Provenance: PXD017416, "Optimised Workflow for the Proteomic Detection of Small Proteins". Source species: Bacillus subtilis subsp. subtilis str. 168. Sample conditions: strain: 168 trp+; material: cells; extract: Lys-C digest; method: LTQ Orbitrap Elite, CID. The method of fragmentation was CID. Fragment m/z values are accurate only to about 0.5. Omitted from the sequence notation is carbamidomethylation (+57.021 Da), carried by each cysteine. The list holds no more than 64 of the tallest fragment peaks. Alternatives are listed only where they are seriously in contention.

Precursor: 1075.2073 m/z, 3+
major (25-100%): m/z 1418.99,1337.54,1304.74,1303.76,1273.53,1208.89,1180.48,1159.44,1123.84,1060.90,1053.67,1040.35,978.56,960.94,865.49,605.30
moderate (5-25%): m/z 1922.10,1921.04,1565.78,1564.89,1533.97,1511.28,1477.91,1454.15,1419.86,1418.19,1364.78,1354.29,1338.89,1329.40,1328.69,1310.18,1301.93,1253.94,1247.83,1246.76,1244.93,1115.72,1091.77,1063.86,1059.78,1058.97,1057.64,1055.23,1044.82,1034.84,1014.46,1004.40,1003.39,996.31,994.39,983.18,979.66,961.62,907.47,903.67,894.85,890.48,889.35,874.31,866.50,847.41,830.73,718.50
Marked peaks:
605.30: y6
718.50: y7 +I
865.49: y8 +F
978.56: y9 +L
1091.77: y10 +I
1303.76: y12 +PD
830.73: y15^2 +KID
874.31: y16^2 +S
1115.72: y20^2
1159.44: y21^2 +S
1208.89: y22^2 +V
1273.53: y23^2 +E
1337.54: y24^2 +Q
1418.99: y25^2 +Y
907.47: b8
994.39: b9 +S
1364.78: b12 +LEQ
1564.89: b14 +LS
903.67: b16^2 +KI
1921.04: b17 +D
960.94: b17^2
1123.84: b20^2 +PDI
1180.48: b21^2 +L
1253.94: b22^2 +F
1310.18: b23^2 +I
889.35: b8-H2O
890.48: b8-NH3
866.50: y8+i
979.66: y9+i
1304.74: y12+i
1565.78: b14+i
1922.10: b17+i
First choice: SDNAYQEVSLEQLSKIDPDILFISANEGK (secure)
Modified residues: none
Formula: C141H223N35O51
Precursor error: +2.1 ppm
Share of listed intensity explained: 61%
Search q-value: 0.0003
Species: Bacillus subtilis
Measured neutral mass: 3222.600 Da